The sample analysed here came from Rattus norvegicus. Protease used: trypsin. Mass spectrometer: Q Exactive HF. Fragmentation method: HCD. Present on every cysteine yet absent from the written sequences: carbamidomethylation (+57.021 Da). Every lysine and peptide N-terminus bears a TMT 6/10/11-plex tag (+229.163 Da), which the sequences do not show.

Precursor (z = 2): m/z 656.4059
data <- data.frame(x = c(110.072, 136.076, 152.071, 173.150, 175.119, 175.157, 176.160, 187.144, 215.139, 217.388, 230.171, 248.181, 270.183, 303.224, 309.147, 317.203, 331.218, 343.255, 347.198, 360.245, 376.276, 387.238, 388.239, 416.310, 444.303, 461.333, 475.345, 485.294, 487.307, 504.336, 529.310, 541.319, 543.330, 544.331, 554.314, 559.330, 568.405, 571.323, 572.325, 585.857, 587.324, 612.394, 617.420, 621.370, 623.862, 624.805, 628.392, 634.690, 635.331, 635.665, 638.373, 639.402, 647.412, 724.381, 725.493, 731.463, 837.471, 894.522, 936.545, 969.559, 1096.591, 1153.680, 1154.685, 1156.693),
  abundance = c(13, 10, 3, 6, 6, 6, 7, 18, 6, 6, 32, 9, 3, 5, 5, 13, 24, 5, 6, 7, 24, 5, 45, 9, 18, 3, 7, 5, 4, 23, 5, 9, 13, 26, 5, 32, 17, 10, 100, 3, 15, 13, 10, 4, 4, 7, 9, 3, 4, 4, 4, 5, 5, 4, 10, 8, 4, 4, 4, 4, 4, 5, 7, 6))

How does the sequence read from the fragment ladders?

The 2+ precursor ion, m/z 656.4059, has neutral mass 1310.797 Da.

y fragments, read from the C-terminus, starting with one water and one proton (19.018):
y1 376.276: +357.258 = K(+229.16)
y2 475.345: +99.069 = V
y4 725.493: +250.148 = a gap consistent with H + L/I
y6 969.559: +244.066 = a gap consistent with D + E
Subtract the last y ion from the whole peptide (MH+): 342.25 = L/I with the terminal +229.16

b series | from N-terminus | start H+ (1.007):
b1 343.255: +342.248 = L/I with the terminal +229.16
b3 587.324: +244.069 = a gap consistent with D + E, or M(+15.99) + P
b4 724.381: +137.057 = H
b5 837.471: +113.090 = L/I
b6 936.545: +99.074 = V
Remaining mass between the last b ion and MH+ - H2O: 357.25 = K(+229.16)

From these steps alone: L[244.069 Da]HLVK. Leu and Ile weigh the same, so both are written L.

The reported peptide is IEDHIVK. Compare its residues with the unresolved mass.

ED accounts for the 244.069 gap (calc. 244.070).
Calculated mass 1310.796 Da; observed 1310.797 Da.

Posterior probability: 98%
Peak labels: 376.276 (y1), 475.345 (y2), 725.493 (y4), 969.559 (y6), 343.255 (b1), 587.324 (b3), 724.381 (b4), 837.471 (b5), 936.545 (b6), 444.303 (a2), 559.330 (a3), 110.072 (immonium H), 230.171 (tag ion)